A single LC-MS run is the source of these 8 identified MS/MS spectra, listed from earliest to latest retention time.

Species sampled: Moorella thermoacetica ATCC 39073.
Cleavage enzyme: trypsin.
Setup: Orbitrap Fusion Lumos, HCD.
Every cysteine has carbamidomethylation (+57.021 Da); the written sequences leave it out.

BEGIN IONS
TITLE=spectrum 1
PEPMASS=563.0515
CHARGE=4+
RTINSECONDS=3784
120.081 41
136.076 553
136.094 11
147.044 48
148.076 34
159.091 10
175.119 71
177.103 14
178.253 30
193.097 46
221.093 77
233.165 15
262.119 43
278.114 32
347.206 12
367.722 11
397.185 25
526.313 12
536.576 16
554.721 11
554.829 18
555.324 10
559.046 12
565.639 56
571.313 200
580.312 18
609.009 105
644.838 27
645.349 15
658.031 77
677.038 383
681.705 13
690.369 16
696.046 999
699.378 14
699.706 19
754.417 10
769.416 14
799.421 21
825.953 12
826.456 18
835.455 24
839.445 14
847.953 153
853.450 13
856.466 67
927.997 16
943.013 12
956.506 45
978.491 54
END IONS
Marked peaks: 120.081 [imm. F]; 136.076 [imm. Y]; 175.119 [y1+]; 193.097 [a2+]; 221.093 [b2+]; 262.119 [int(GGF)]; 278.114 [b3+]; 571.313 [y15+++]; 580.312 [y4+]; 609.009 [y16+++]; 644.838 [y11++]; 658.031 [y17+++]; 677.038 [y18+++]; 696.046 [y19+++]; 799.421 [y14-NH3++]; 847.953 [y15-NH3++]; 856.466 [y15++]; 978.491 [y8+]
Possible peptides:
#1 YGGFIPGLRPGRPTAEYIER | 90%

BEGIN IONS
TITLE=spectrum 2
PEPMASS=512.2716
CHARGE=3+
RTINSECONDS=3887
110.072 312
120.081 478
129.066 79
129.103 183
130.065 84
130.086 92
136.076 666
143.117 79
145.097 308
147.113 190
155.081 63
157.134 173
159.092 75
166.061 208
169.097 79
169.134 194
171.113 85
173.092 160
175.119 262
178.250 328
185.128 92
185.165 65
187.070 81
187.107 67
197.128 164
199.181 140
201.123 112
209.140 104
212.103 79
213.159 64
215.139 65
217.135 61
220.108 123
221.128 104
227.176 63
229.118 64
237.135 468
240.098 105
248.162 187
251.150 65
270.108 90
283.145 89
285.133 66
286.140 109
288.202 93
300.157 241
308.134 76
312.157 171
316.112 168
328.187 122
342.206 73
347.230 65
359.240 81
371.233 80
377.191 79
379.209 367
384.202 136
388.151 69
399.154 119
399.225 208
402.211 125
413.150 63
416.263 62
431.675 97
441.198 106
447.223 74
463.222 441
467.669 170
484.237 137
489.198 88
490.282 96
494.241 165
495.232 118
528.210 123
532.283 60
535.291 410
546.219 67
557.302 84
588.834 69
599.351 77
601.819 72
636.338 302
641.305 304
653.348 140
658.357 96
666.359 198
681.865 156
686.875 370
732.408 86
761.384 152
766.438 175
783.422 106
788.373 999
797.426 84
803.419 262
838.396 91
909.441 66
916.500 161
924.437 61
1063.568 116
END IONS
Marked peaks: 110.072 [imm. H]; 120.081 [imm. F]; 136.076 [imm. Y]; 145.097 [a2+]; 155.081 [b2-H2O+]; 173.092 [b2+]; 175.119 [y1+]; 270.108 [b3-H2O+]; 288.202 [y2+]; 300.157 [int(DAL)]; 402.211 [y6++]; 447.223 [int(DALF)]; 532.283 [y8++]; 588.834 [y9++]; 666.359 [y5+]; 681.865 [y11++]; 803.419 [y6+]; 916.500 [y7+]; 1063.568 [y8+]
Possible peptides:
#1 TADALFIHYNTLR | 99%

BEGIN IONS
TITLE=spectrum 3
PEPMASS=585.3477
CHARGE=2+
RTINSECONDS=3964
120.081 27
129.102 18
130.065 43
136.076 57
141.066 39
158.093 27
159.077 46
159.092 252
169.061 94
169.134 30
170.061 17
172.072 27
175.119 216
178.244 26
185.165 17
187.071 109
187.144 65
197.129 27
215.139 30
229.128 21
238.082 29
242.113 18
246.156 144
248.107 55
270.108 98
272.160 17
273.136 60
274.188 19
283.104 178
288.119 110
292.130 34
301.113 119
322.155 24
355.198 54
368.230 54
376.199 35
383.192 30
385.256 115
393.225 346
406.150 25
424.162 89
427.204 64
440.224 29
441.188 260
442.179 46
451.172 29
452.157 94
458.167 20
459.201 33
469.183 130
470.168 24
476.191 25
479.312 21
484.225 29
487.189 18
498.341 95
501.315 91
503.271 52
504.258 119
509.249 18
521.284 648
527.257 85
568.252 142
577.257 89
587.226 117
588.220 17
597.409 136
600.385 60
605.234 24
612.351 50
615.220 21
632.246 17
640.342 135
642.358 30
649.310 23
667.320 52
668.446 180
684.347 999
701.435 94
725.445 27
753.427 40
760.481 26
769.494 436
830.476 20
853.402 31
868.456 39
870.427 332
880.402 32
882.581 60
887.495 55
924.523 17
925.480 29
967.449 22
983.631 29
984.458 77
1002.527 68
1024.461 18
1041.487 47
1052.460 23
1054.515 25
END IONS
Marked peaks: 158.093 [y1-NH3+]; 159.077 [a2+]; 169.061 [b2-H2O+]; 175.119 [y1+]; 187.071 [b2+]; 270.108 [b3-H2O+]; 272.160 [int(TAV)]; 288.119 [b3+]; 368.230 [y3-NH3+]; 383.192 [b4-H2O+]; 385.256 [y3+]; 498.341 [y4+]; 597.409 [y5+]; 668.446 [y6+]; 769.494 [y7+]; 882.581 [y8+]; 983.631 [y9+]
Possible peptides:
#1 GETITAVIPIR | 99%
Likely interfering peptide: EGNWYQFAR, charge 2, m/z 585.77; its peaks: 246.156 [y2+]; 301.113 [b3+]; 393.225 [y3+]; 521.284 [y4+]; 684.347 [y5+]; 870.427 [y6+]; 1041.487 [y8+]

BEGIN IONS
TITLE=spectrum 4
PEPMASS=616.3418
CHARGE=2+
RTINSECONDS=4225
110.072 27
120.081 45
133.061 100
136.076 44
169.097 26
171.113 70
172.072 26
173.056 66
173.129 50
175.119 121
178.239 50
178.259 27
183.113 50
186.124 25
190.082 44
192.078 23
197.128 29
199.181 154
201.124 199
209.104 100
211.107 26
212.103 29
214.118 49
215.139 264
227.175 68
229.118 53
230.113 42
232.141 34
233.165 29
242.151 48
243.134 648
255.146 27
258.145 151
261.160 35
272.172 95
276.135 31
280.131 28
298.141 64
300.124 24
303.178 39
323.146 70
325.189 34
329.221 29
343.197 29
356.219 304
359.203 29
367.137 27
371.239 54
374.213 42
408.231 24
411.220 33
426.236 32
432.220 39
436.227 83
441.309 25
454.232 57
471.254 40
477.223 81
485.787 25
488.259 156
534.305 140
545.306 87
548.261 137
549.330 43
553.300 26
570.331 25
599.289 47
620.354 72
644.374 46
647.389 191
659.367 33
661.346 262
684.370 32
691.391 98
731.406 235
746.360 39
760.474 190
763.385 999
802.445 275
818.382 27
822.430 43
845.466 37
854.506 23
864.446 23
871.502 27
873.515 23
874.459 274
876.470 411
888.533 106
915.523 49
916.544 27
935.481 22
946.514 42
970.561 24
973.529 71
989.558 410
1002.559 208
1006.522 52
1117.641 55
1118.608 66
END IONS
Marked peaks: 120.081 [imm. F]; 175.119 [y1+]; 215.139 [a2+]; 232.141 [y2+]; 243.134 [b2+]; 303.178 [y3+]; 356.219 [b3+]; 374.213 [y4+]; 488.259 [y5+]; 599.289 [y6-NH3+]; 746.360 [y7-NH3+]; 763.385 [y7+]; 876.470 [y8+]; 989.558 [y9+]
Possible peptides:
#1 LELIFQNAAGR | 99%
Likely interfering peptide: EVSLASVIQER, charge 2, m/z 615.84; its peaks: 229.118 [b2+]; 432.220 [y3+]; 545.306 [y4+]; 644.374 [y5+]; 731.406 [y6+]; 802.445 [y7+]; 915.523 [y8+]; 1002.559 [y9+]

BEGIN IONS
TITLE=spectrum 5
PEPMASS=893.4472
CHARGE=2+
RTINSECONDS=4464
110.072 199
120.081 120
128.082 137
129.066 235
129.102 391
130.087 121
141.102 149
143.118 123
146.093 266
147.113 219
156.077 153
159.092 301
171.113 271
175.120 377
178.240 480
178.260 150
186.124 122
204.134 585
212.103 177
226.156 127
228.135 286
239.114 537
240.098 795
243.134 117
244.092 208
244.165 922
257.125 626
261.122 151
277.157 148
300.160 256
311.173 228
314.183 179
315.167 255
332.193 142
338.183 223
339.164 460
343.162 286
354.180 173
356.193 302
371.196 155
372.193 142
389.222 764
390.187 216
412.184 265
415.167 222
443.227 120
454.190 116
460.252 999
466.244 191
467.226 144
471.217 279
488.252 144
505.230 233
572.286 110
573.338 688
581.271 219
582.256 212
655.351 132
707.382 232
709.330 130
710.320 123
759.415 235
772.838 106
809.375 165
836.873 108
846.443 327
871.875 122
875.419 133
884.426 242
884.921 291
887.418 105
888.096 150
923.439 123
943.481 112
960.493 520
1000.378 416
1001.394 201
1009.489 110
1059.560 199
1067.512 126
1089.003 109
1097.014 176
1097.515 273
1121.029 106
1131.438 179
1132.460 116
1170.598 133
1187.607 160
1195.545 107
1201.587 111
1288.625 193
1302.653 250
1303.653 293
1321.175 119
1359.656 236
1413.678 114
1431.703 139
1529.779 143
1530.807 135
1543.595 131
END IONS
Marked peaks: 129.066 [int(AG)]; 129.102 [y1-H2O+]; 130.087 [y1-NH3+]; 147.113 [y1+]; 159.092 [imm. W]; 186.124 [y2-H2O+]; 204.134 [y2+]; 228.135 [int(QV)]; 239.114 [b2-H2O+]; 240.098 [b2-NH3+]; 244.092 [int(QD)]; 257.125 [b2+]; 314.183 [y3-H2O+]; 315.167 [y3-NH3+]; 332.193 [y3+]; 338.183 [b3-H2O+]; 339.164 [b3-NH3+]; 343.162 [int(VQD)]; 356.193 [b3+]; 372.193 [y4-NH3+]; 443.227 [y5-NH3+]; 460.252 [y5+]; 466.244 [b4-H2O+]; 467.226 [b4-NH3+]; 471.217 [int(QVQD)]; 573.338 [y6+]; 581.271 [b5-H2O+]; 582.256 [b5-NH3+]; 709.330 [b6-H2O+]; 710.320 [b6-NH3+]; 759.415 [y7+]; 809.375 [b7-NH3+]; 846.443 [y8+]; 960.493 [y9+]; 1059.560 [y10+]; 1170.598 [y11-NH3+]; 1187.607 [y11+]; 1195.545 [b10-H2O+]; 1302.653 [y12+]; 1303.653 [y12+ 13C]; 1413.678 [y13-NH3+]; 1529.779 [y14+]
Possible peptides:
#1 QQVQDQVNSWLAGQGK | 99%

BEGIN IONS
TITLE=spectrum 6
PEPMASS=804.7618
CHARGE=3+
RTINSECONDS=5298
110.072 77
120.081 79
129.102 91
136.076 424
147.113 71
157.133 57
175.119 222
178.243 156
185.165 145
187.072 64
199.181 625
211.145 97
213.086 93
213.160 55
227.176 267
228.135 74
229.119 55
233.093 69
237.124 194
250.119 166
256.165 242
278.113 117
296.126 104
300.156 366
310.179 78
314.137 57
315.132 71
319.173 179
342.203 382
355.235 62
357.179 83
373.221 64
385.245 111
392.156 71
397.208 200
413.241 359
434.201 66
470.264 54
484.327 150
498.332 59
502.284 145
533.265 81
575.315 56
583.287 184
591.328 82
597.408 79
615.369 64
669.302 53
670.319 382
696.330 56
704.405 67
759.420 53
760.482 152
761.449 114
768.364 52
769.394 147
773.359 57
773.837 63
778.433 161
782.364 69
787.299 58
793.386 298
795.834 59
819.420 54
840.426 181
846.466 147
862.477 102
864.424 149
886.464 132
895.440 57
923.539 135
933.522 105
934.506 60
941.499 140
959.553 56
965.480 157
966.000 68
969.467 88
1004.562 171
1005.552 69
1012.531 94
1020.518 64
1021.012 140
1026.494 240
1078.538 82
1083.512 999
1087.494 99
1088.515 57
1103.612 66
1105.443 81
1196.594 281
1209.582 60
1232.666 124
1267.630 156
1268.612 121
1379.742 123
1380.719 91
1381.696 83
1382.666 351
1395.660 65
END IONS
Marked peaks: 110.072 [imm. H]; 120.081 [imm. F]; 175.119 [y1+]; 256.165 [b3+]; 355.235 [b4+]; 373.221 [y3+]; 591.328 [y5+]; 704.405 [y6+]; 862.477 [y8+]; 886.464 [y17++]; 933.522 [y9+]; 965.480 [y19++]; 1004.562 [y10+]; 1020.518 [b21++]; 1021.012 [y20-NH3++]; 1103.612 [y11+]; 1232.666 [y12+]; 1379.742 [y13+]
Possible peptides:
#1 AALVQGTPASHFEVAATGLFAPTR | 99%
Likely interfering peptide: LIDALGGEAVSWSYK, charge 2, m/z 804.92; its peaks: 147.113 [y1+]; 227.176 [b2+]; 310.179 [y2+]; 342.203 [b3+]; 397.208 [y3+]; 413.241 [b4+]; 583.287 [y4+]; 670.319 [y5+]; 769.394 [y6+]; 840.426 [y7+]; 969.467 [y8+]; 1026.494 [y9+]; 1083.512 [y10+]; 1196.594 [y11+]; 1267.630 [y12+]; 1382.666 [y13+]

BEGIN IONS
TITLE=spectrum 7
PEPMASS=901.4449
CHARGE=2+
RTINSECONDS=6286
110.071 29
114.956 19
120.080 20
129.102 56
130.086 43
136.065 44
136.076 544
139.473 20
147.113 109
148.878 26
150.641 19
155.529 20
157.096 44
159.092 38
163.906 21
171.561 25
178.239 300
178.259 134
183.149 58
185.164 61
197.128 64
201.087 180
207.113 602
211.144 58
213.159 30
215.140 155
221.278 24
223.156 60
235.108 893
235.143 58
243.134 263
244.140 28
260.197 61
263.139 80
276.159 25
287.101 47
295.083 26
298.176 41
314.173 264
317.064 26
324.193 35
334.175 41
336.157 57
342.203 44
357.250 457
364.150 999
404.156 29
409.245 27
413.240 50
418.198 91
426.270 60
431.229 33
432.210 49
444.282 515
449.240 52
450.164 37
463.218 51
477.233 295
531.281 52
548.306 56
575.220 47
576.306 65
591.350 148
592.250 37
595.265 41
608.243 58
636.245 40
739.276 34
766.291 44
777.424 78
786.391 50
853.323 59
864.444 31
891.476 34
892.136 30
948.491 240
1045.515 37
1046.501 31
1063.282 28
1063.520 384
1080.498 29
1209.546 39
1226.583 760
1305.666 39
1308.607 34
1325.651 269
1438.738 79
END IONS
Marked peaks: 120.080 [imm. F]; 129.102 [y1-H2O+]; 130.086 [y1-NH3+]; 136.076 [imm. Y]; 147.113 [y1+]; 159.092 [imm. W]; 183.149 [int(PL-CO)]; 185.164 [int(LV-CO)]; 201.087 [int(AE)]; 207.113 [a2+]; 211.144 [int(PL)]; 213.159 [int(LV)]; 215.140 [int(EL-CO)]; 235.108 [b2+]; 235.143 [int(VY-CO)]; 243.134 [int(EL)]; 260.197 [y2+]; 263.139 [int(VY)]; 287.101 [int(DGN)]; 298.176 [int(SPL)]; 314.173 [int(AEL)]; 324.193 [int(ELV-H2O)]; 336.157 [a3+]; 342.203 [int(ELV)]; 357.250 [y3+]; 364.150 [b3+]; 413.240 [int(AELV)]; 426.270 [y4-H2O+]; 444.282 [y4+]; 449.240 [a4+]; 450.164 [int(YDGN)]; 477.233 [b4+]; 548.306 [a5+]; 576.306 [b5+]; 591.350 [y5+]; 777.424 [y6+]; 891.476 [y7+]; 948.491 [y8+]; 1045.515 [y9-H2O+]; 1046.501 [y9-NH3+]; 1063.520 [y9+]; 1226.583 [y10+]; 1325.651 [y11+]; 1438.738 [y12+]
Possible peptides:
#1 YAELVYDGNWFSPLK | 99%

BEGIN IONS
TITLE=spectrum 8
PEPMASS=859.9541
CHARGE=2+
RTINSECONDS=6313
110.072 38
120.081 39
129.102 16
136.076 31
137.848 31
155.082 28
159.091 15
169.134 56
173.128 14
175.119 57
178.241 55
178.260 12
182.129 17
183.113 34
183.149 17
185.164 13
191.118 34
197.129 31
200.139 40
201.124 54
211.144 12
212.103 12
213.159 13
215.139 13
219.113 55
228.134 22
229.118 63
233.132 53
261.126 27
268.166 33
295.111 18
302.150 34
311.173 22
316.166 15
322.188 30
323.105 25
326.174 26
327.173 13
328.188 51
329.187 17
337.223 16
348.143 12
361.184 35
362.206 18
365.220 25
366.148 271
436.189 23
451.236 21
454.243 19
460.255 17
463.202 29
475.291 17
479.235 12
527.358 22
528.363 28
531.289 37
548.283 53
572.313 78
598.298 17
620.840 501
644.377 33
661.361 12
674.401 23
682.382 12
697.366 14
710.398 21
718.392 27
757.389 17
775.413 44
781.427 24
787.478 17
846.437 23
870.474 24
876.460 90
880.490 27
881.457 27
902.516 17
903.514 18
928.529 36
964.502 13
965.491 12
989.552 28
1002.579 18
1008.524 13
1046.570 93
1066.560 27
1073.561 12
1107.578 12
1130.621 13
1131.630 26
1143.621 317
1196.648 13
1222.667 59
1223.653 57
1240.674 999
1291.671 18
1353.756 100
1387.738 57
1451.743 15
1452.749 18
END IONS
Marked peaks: 120.081 [imm. F]; 155.082 [int(PG)]; 175.119 [y1+]; 183.149 [int(LP-CO)]; 191.118 [a2+]; 197.129 [int(LT-H2O)]; 211.144 [int(LP)]; 215.139 [int(LT)]; 219.113 [b2+]; 228.134 [int(AVG)]; 233.132 [int(M[Oxidation]L-CO)]; 261.126 [int(M[Oxidation]L)]; 268.166 [int(PGL)]; 295.111 [int(FM[Oxidation])]; 302.150 [b3-CH4SO+]; 361.184 [y3+]; 365.220 [int(LPPG)]; 366.148 [b3+]; 451.236 [a4+]; 460.255 [y4+]; 479.235 [b4+]; 531.289 [y5+]; 572.313 [y11++]; 620.840 [y12++]; 644.377 [y6+]; 775.413 [y7+]; 876.460 [y8+]; 880.490 [b9-CH4SO+]; 989.552 [y9+]; 1046.570 [y10+]; 1143.621 [y11+]; 1222.667 [y12-H2O+]; 1223.653 [y12-NH3+]; 1240.674 [y12+]; 1353.756 [y13+]
Possible peptides:
#1 AFM[Oxidation]LPPGLTMLAVGER | 99%
Likely interfering peptide: DLVVAYEPVWAIGTGK, charge 2, m/z 859.46; its peaks: 229.118 [b2+]; 328.188 [b3+]; 362.206 [y4+]; 475.291 [y5+]; 661.361 [b6+]; 928.529 [y9+]; 1291.671 [y12+]